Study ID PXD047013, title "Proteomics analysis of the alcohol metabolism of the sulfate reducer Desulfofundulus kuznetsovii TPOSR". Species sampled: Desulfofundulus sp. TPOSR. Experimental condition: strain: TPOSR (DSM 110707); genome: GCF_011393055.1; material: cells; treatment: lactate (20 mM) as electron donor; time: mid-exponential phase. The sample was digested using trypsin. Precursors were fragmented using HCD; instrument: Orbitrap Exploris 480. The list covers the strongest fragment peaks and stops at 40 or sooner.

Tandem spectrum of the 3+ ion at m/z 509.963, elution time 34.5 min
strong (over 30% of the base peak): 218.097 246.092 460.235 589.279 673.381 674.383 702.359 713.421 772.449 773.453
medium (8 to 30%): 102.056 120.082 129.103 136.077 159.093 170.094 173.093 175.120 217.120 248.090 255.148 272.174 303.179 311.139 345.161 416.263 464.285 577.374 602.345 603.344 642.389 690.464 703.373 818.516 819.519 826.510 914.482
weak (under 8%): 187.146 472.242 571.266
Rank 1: KLIDTAALLEGMPR
Match confidence: 0.90
Runners-up: none found
Chemical formula: C67H118N18O20S; Monoisotopic mass: 1526.8490 Da; Matched intensity: 31%; Bond coverage: 7 of 13; Measured neutral mass: 1526.867 Da; Residues the ladder does not order: K1-A6, G11-M12
Identified fragments:
102.056 Imm-E
175.120 y1
255.148 y2-NH3
272.174 y2
460.235 y4
571.266 y5-H2O
589.279 y5
642.389 b6
702.359 y6
713.421 b7
826.510 b8
Probable co-eluting peptide: NMVAWLAGR [z=2] - b2 246.092, y3 303.179, b3 345.161, y4 416.263, y5 602.345, y6 673.381, y7 772.449